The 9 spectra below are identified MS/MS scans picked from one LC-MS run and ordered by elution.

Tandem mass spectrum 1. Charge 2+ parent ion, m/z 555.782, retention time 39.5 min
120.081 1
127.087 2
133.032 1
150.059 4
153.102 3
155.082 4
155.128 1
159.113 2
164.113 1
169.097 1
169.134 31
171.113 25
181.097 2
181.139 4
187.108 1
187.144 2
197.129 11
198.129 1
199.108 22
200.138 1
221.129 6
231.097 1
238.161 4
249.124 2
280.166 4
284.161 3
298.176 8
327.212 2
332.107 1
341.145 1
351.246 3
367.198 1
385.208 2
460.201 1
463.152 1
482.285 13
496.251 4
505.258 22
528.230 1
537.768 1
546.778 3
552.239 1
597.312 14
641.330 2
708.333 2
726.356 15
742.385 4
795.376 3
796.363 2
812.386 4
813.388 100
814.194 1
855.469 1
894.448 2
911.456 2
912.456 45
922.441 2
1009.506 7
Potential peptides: {"TPVSEDMLGR(+6)": "99%"}
Peak identities:
m/z 159.11: internal VS-CO
m/z 164.11: y1-NH3
m/z 169.10: internal VS-H2O
m/z 169.13: internal PV-CO
m/z 171.11: a2
m/z 181.10: b2-H2O
m/z 181.14: y1
m/z 187.11: internal VS
m/z 197.13: internal PV
m/z 199.11: b2
m/z 238.16: y2
m/z 280.17: b3-H2O
m/z 284.16: internal PVS
m/z 298.18: b3
m/z 332.11: internal SED
m/z 351.25: y3
m/z 367.20: b4-H2O
m/z 385.21: b4
m/z 463.15: internal SEDM
m/z 482.29: y4
m/z 496.25: y9-H2O++
m/z 505.26: y9++
m/z 528.23: internal PVSED
m/z 546.78: precursor-H2O++
m/z 597.31: y5
m/z 726.36: y6
m/z 795.38: y7-H2O
m/z 796.36: y7-NH3
m/z 813.39: y7
m/z 894.45: y8-H2O
m/z 912.46: y8
m/z 1009.51: y9

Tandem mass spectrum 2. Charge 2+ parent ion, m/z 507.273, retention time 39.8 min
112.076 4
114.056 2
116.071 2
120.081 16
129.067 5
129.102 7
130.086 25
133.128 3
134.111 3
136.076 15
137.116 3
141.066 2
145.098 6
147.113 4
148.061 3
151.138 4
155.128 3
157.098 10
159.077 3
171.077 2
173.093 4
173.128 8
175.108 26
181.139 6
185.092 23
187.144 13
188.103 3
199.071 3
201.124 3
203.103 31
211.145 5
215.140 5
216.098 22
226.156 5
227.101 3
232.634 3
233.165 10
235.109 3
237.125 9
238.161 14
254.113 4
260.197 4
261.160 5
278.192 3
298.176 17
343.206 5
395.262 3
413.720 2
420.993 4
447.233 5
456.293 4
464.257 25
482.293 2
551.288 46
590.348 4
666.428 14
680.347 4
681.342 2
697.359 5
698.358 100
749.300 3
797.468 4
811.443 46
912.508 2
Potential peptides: {"TTIFSPEGR(+6)": "99%"}
Peak identities:
m/z 120.08: imm(F)
m/z 175.11: a2
m/z 181.14: y1
m/z 185.09: b2-H2O
m/z 187.14: internal TI-CO
m/z 203.10: b2
m/z 215.14: internal TI
m/z 227.10: internal PE
m/z 232.63: y4++
m/z 233.17: internal IF-CO
m/z 235.11: internal FS
m/z 238.16: y2
m/z 261.16: internal IF
m/z 298.18: b3-H2O
m/z 447.23: y4-NH3
m/z 464.26: y4
m/z 551.29: y5
m/z 680.35: y6-H2O
m/z 698.36: y6
m/z 811.44: y7

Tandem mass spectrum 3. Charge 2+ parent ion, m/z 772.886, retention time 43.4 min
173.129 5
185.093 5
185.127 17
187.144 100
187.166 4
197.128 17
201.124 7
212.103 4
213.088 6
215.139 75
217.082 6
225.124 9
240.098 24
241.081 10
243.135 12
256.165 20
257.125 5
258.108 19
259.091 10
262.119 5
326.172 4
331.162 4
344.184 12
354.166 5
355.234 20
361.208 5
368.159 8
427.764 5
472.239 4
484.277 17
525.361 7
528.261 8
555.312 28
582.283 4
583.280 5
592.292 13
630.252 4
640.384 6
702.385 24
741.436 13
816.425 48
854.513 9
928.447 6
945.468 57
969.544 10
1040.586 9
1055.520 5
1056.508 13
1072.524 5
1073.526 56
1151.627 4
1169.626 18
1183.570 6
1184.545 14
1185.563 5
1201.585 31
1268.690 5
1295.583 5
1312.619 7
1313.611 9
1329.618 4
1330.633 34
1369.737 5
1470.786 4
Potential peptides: {"TLEQQENFAEVAR(+10)": "99%"}
Peak identities:
m/z 185.13: y1
m/z 187.14: a2
m/z 197.13: b2-H2O
m/z 215.14: b2
m/z 225.12: internal LE-H2O
m/z 240.10: internal EQ-H2O
m/z 243.14: internal LE
m/z 256.17: y2
m/z 257.13: internal QQ
m/z 258.11: internal EQ
m/z 262.12: internal NF
m/z 326.17: b3-H2O
m/z 344.18: b3
m/z 355.23: y3
m/z 472.24: b4
m/z 484.28: y4
m/z 528.26: y9-H2O++
m/z 555.31: y5
m/z 592.29: y10-H2O++
m/z 702.39: y6
m/z 816.43: y7
m/z 928.45: y8-NH3
m/z 945.47: y8
m/z 1055.52: y9-H2O
m/z 1056.51: y9-NH3
m/z 1073.53: y9
m/z 1183.57: y10-H2O
m/z 1201.59: y10
m/z 1312.62: y11-H2O
m/z 1313.61: y11-NH3
m/z 1330.63: y11

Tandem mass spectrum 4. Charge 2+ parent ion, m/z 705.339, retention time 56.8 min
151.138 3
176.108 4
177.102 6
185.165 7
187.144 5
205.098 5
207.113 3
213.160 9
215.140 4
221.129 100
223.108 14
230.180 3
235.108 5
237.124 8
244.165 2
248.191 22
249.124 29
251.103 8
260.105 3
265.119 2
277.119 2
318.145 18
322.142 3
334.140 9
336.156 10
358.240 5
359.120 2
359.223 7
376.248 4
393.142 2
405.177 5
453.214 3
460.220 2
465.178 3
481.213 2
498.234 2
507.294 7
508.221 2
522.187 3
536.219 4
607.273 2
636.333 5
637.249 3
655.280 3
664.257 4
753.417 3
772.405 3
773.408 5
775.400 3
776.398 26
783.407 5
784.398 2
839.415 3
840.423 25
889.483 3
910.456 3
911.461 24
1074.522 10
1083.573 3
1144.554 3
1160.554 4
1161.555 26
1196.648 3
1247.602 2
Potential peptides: {"TFSYAGFEMQPK(+4)": "99%"}
Peak identities:
m/z 151.14: y1
m/z 177.10: internal GF-CO
m/z 205.10: internal GF
m/z 207.11: internal FS-CO
m/z 221.13: a2
m/z 223.11: internal SY-CO
m/z 230.18: y2-H2O
m/z 235.11: internal FS
m/z 248.19: y2
m/z 249.12: b2
m/z 251.10: internal SY
m/z 260.11: internal MQ
m/z 277.12: internal FE
m/z 318.15: b3-H2O
m/z 322.14: internal SYA
m/z 334.14: internal GFE
m/z 336.16: b3
m/z 358.24: y3-H2O
m/z 359.22: y3-NH3
m/z 376.25: y3
m/z 405.18: internal AGFE
m/z 465.18: internal GFEM
m/z 481.21: b4-H2O
m/z 507.29: y4
m/z 536.22: internal FEMQ
m/z 636.33: y5
m/z 783.41: y6
m/z 840.42: y7
m/z 911.46: y8
m/z 1074.52: y9
m/z 1161.56: y10

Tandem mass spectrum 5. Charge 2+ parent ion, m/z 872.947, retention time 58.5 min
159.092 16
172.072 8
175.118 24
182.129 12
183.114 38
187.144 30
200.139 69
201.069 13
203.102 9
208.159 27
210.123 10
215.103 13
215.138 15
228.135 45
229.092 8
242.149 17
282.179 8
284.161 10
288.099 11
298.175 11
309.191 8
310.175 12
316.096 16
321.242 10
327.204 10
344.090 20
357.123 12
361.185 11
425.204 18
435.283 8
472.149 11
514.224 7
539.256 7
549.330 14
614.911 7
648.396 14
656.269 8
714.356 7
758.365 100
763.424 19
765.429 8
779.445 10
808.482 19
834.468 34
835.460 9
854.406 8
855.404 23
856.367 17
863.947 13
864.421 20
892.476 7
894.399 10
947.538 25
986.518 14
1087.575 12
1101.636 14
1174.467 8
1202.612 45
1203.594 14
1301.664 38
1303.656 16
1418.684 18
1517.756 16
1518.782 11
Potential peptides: {"QVVDC[+125.0477]QLADVNNIGK[+4.0251]": "90%"}
Peak identities:
m/z 200.14: a2
m/z 208.16: y2
m/z 210.12: b2-H2O
m/z 228.14: b2
m/z 309.19: b3-H2O
m/z 310.18: b3-NH3
m/z 321.24: y3
m/z 327.20: b3
m/z 425.20: b4-NH3
m/z 435.28: y4
m/z 472.15: internal DC[+125.0477]Q
m/z 549.33: y5
m/z 648.40: y6
m/z 763.42: y7
m/z 834.47: y8
m/z 863.95: precursor-H2O++
m/z 864.42: precursor-NH3++
m/z 894.40: b7-NH3
m/z 947.54: y9
m/z 1303.66: y11
m/z 1418.68: y12
m/z 1517.76: y13

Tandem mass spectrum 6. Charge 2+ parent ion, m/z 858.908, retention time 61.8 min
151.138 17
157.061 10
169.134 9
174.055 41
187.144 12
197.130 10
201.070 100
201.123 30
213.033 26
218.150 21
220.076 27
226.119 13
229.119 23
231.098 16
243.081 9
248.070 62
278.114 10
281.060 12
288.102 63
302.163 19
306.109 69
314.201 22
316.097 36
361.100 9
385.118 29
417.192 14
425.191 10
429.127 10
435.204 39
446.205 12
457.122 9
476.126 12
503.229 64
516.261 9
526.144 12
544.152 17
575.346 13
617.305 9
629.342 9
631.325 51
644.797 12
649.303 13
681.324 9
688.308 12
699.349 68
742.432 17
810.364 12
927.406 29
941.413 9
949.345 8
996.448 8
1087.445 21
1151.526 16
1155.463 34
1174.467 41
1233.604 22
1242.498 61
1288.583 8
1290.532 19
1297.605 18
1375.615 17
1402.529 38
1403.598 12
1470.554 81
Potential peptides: {"DLISHDEMFSDIYK(+4)": "90%"}
Peak identities:
m/z 151.14: y1
m/z 201.12: a2
m/z 229.12: b2
m/z 314.20: y2
m/z 629.34: y5
m/z 644.80: y10++
m/z 681.32: b6
m/z 688.31: y11++
m/z 810.36: b7
m/z 941.41: b8
m/z 1151.53: y9
m/z 1288.58: y10
m/z 1290.53: b11
m/z 1375.62: y11
m/z 1403.60: b12

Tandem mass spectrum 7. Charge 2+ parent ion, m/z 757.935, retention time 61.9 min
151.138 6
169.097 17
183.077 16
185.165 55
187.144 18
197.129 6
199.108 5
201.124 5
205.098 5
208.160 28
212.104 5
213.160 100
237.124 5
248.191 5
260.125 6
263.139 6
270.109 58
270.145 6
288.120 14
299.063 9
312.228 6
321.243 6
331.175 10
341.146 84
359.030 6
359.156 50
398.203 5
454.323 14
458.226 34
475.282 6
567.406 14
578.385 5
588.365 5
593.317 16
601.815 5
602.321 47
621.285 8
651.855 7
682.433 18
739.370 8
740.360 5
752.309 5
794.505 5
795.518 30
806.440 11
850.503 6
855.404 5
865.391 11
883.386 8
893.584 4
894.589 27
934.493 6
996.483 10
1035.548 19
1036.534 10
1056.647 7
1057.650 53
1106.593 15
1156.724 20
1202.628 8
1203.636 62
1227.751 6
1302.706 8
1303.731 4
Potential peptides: {"LVVPATQC[+125.0477]GSLIGK[+4.0251]": "90%"}
Peak identities:
m/z 151.14: y1
m/z 185.17: a2
m/z 208.16: y2
m/z 213.16: b2
m/z 270.15: internal PAT
m/z 312.23: b3
m/z 321.24: y3
m/z 398.20: internal PATQ
m/z 578.39: y6
m/z 593.32: y11-H2O++
m/z 602.32: y11++
m/z 651.86: y12++
m/z 806.44: y7
m/z 934.49: y8
m/z 1035.55: y9
m/z 1106.59: y10
m/z 1203.64: y11
m/z 1302.71: y12

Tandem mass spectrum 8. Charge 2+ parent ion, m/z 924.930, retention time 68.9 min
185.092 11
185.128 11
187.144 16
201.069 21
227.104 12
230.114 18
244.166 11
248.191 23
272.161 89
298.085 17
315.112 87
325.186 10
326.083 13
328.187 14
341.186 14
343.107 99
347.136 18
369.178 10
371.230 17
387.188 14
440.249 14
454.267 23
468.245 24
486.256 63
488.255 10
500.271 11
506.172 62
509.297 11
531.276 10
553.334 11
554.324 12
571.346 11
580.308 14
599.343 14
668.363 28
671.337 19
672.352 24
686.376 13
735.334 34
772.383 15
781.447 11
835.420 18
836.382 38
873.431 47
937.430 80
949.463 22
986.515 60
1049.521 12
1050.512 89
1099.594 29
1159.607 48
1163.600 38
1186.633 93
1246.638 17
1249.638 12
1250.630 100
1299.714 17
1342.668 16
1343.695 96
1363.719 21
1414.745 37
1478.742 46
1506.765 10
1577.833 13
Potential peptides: {"NC[+125.0477]YPSPLNYYNFPK[+4.0251]": "90%"}
Peak identities:
m/z 248.19: y2
m/z 315.11: a2
m/z 325.19: internal PLN
m/z 326.08: b2-NH3
m/z 343.11: b2
m/z 506.17: b3
m/z 509.30: y4
m/z 580.31: y9++
m/z 835.42: y6
m/z 949.46: y7
m/z 1159.61: y9
m/z 1246.64: y10
m/z 1343.70: y11
m/z 1506.77: y12

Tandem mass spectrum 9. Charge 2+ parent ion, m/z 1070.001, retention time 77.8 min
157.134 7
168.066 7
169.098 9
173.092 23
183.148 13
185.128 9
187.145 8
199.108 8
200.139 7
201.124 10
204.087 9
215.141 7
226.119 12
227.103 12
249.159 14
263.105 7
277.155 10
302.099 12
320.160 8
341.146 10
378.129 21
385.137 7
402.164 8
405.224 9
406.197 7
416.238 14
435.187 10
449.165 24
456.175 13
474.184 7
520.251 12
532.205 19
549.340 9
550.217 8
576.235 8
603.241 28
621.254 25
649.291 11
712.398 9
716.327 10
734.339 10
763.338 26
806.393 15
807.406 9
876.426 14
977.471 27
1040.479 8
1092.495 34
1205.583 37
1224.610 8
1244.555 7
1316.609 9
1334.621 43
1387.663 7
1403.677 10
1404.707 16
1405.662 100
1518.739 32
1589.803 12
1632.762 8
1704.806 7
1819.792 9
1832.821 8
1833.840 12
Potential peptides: {"TAFDDAIAELDTLNEDSYK(+8)": "99%"}
Peak identities:
m/z 157.13: internal AI-CO
m/z 173.09: b2
m/z 185.13: internal AI
m/z 187.15: internal TL-CO
m/z 215.14: internal TL
m/z 263.11: internal FD
m/z 302.10: internal DDA
m/z 320.16: b3
m/z 378.13: internal FDD
m/z 405.22: y3
m/z 435.19: b4
m/z 449.17: internal AFDD
m/z 520.25: y4
m/z 532.21: b5-H2O
m/z 550.22: b5
m/z 603.24: b6-H2O
m/z 621.25: b6
m/z 649.29: y5
m/z 716.33: b7-H2O
m/z 734.34: b7
m/z 763.34: y6
m/z 876.43: y7
m/z 977.47: y8
m/z 1092.50: y9
m/z 1205.58: y10
m/z 1316.61: y11-H2O
m/z 1334.62: y11
m/z 1387.66: y12-H2O
m/z 1405.66: y12
m/z 1518.74: y13
m/z 1704.81: y15

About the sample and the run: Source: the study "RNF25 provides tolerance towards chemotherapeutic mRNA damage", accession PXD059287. organism=Homo sapiens. Sample details: strain: HAP1; material: cells; dose: 5 µM; time: 4 hours; extract: diGly (ubiquitin remnant) peptide enrichment. Digestion was done with trypsin. Mass spectrometer Q Exactive Plus, fragmentation HCD.